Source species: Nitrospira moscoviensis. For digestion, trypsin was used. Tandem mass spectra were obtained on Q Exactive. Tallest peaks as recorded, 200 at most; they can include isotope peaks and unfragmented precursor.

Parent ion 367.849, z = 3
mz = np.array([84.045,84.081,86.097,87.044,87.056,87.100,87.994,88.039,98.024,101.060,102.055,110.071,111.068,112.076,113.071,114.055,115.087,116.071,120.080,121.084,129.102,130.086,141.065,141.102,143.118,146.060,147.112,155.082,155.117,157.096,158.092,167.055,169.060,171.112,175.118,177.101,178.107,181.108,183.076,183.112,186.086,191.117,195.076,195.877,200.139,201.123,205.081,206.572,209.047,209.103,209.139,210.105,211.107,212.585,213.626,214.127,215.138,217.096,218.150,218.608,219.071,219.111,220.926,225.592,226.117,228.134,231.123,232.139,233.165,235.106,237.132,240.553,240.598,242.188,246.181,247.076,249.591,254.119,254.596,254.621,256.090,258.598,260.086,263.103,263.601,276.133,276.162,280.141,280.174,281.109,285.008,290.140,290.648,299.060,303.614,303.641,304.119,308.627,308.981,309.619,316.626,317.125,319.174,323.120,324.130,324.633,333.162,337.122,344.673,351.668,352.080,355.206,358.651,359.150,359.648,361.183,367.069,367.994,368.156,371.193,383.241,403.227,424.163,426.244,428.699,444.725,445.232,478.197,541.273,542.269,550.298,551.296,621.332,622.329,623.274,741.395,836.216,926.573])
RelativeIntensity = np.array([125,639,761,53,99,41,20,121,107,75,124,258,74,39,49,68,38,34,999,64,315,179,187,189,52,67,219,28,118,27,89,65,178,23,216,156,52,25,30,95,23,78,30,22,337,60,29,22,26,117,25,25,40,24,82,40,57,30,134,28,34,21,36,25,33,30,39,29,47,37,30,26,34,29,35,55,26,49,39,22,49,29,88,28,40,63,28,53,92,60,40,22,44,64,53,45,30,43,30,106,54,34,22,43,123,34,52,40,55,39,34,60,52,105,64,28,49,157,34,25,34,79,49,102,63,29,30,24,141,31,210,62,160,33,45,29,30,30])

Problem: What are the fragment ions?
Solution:
ion	m/z
y1 +K	147.112
y2 +A	218.150
y3 +H	355.206
y3++	178.107
y4 +A	426.244
y4++	213.626
y5 +D	541.273
y6++ +F	344.673
b2 +NI	228.134
y1-H2O	129.102
y1-NH3	130.086
y2-NH3	201.123
y8-H2O++	428.699
b2-NH3	211.107
a1	87.056
a2	200.139
internal AHA	280.141
internal DAH	324.130
Imm-E-H2O	84.045
Imm-K-NH3	84.081
Imm-L/I	86.097
Imm-D	88.039
Imm-E	102.055
Imm-H	110.071
Imm-F	120.080
Imm-L/I isotope	87.100
Imm-F isotope	121.084
y4++ isotope	214.127

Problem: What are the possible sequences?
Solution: NIEGFDAHAK - 99%

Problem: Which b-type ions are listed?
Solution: b2.